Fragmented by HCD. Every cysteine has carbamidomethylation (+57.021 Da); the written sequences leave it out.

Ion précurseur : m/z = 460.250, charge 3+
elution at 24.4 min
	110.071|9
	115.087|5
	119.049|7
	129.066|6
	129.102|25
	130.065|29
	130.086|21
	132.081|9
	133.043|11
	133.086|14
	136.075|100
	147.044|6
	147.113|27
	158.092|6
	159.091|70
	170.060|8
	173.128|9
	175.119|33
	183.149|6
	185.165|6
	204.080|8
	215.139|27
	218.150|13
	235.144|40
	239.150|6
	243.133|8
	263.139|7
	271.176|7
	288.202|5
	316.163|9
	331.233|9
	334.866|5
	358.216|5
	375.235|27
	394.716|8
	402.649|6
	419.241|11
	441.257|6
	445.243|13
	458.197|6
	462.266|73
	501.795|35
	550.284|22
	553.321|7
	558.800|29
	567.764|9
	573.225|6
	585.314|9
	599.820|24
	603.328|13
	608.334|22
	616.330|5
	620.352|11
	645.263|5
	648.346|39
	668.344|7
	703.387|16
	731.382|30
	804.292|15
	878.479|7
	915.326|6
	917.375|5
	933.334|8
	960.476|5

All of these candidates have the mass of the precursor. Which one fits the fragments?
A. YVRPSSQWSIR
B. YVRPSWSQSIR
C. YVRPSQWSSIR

Answer: C
Ion matches (b and y): 9 for A, 9 for B and 11 for C.

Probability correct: 90%
Fragment ions:
136.075	immonium Y
462.266	y4
159.091	immonium W
235.144	a2
648.346	y5
175.119	y1
731.382	b6
558.800	y9^2
375.235	y3
599.820	y10-17^2
550.284	y9-17^2
608.334	y10^2
703.387	a6
445.243	y4-17
603.328	b5
419.241	b3
316.163	y5-17^2
585.314	b5-18
263.139	b2
271.176	y2-17
158.092	y1-17
288.202	y2